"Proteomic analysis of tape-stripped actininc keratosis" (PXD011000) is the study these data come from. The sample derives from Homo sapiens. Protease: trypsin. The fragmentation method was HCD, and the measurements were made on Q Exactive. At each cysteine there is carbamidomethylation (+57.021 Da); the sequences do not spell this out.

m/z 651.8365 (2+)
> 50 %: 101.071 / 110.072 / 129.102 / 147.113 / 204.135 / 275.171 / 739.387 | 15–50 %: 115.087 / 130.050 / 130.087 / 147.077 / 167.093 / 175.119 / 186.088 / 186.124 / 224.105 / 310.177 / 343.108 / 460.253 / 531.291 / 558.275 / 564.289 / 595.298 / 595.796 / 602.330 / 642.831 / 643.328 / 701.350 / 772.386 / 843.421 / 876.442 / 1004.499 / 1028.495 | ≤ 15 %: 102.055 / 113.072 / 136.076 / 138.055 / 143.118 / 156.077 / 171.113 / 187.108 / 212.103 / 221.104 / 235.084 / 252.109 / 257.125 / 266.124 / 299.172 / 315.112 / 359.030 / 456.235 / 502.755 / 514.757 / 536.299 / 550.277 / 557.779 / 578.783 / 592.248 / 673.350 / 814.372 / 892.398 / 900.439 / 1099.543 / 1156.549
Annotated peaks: [(110.072, "Imm-H"), (204.135, "y_2"), (129.102, "y_1-H2O"), (275.171, "y_3"), (147.113, "y_1"), (739.387, "y_8"), (101.071, "Imm-Q"), (602.330, "y_7"), (460.253, "y_5"), (564.289, "b_6"), (1004.499, "y_11"), (130.087, "y_1-NH3"), (643.328, "precursor-NH3²⁺"), (876.442, "y_9"), (701.350, "b_7"), (531.291, "y_6"), (186.124, "y_2-H2O"), (843.421, "b_9"), (642.831, "precursor-H2O²⁺"), (772.386, "b_8"), (595.796, "y_13²⁺ isotope"), (1028.495, "b_11"), (558.275, "y_12-NH3²⁺"), (186.088, "internal GQ"), (595.298, "y_13²⁺"), (1099.543, "b_12"), (171.113, "b_2"), (266.124, "internal GAH"), (900.439, "b_10"), (550.277, "b_12²⁺"), (514.757, "b_11²⁺"), (257.125, "internal QGA"), (299.172, "b_3"), (673.350, "a_7"), (502.755, "y_11²⁺"), (143.118, "a_2"), (578.783, "b_13²⁺"), (1156.549, "b_13"), (187.108, "y_2-NH3")]
Candidates: {"LGQGAHHAAGQAGK": "near certain"}
Mods: none | Molecular formula: C54H87N21O17 | Mass error: -0.3 ppm | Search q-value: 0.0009 | Protein match: Suprabasin (SBSN, Q6UWP8) | Stretches of unproven order: G4-A5